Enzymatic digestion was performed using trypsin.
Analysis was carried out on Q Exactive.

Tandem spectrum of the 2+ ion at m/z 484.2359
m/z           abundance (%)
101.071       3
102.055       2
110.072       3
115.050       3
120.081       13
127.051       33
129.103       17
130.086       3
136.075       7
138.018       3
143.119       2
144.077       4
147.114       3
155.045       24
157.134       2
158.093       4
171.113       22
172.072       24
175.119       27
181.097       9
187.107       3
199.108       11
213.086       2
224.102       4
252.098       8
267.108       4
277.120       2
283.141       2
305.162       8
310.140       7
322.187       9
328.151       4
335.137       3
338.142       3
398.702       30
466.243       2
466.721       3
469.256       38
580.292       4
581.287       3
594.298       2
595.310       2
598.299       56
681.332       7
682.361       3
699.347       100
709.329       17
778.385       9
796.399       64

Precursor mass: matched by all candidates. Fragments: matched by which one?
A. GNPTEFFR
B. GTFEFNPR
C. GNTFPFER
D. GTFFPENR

A, namely GNPTEFFR.

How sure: 99%
What each peak is:
m/z 699.35: y5
m/z 796.40: y6
m/z 598.30: y4
m/z 469.26: y3
m/z 398.70: y6(2+)
m/z 175.12: y1
m/z 155.05: b2-NH3
m/z 172.07: b2
m/z 171.11: internal-PT-CO
m/z 120.08: imm. F
m/z 199.11: internal-PT
m/z 181.10: internal-PT-H2O
m/z 778.39: y6-H2O
m/z 322.19: y2
m/z 305.16: y2-NH3
m/z 252.10: b3-NH3
m/z 310.14: internal-PTE-H2O
m/z 681.33: y5-H2O
m/z 580.29: y4-H2O
m/z 144.08: a2
m/z 158.09: y1-NH3
m/z 328.15: internal-PTE
m/z 102.06: imm. E
m/z 277.12: internal-EF